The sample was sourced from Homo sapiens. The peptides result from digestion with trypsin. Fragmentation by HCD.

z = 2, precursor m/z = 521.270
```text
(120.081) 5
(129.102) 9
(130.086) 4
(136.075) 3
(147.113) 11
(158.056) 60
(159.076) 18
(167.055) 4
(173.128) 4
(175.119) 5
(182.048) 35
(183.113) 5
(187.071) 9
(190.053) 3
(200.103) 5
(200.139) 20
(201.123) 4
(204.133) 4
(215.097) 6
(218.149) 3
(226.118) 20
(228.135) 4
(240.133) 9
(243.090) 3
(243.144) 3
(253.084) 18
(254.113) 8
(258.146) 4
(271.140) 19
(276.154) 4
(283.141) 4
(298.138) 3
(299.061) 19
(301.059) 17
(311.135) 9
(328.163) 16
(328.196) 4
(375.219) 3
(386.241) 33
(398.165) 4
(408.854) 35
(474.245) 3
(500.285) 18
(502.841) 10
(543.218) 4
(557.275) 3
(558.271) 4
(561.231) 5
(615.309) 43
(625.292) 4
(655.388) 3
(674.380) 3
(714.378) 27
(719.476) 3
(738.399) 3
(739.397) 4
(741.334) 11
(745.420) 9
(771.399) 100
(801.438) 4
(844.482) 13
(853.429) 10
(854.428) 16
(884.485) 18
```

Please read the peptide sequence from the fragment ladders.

The uncharged mass of the precursor at m/z 521.270 (2+) is 1040.525 Da.

In the y series, reading runs from the C-terminus and begins at water plus a proton (19.018):
y1 147.113: +128.095 = K
y2 218.149: +71.036 = A
y4 386.241: +168.092 = possibly A + P
y5 500.285: +114.044 = N
y6 615.309: +115.024 = D
y7 714.378: +99.069 = V
y8 771.399: +57.021 = G
y9 884.485: +113.086 = L/I
MH+ - last y ion: 157.05 = N with the terminal +43.01

b ladder, starting at 1.007 for a proton, read from the N-terminus:
b1 158.056: +157.049 = N with the terminal +43.01
b2 271.140: +113.084 = L/I
b3 328.163: +57.023 = G

From these steps alone: [Carbamyl]-NLGVDN<gap 168.092>AK. Each L may be isoleucine.

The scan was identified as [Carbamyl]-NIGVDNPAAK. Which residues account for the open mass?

- PA: calculated 168.090, observed 168.092
Calculated mass 1040.525 Da; observed 1040.525 Da.

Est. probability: 99%
Fragment ions: {"y1": 147.113, "y2": 218.149, "y4": 386.241, "y5": 500.285, "y6": 615.309, "y7": 714.378, "y8": 771.399, "y9": 884.485, "b1": 158.056, "b2": 271.140, "b3": 328.163, "y1-H2O": 129.102, "y1-NH3": 130.086, "y2-H2O": 200.139, "y2-NH3": 201.123, "b2-NH3": 254.113, "b3-NH3": 311.135, "a2": 243.144, "internal PAA": 240.133, "internal NPA": 283.141, "internal DNPA": 398.165}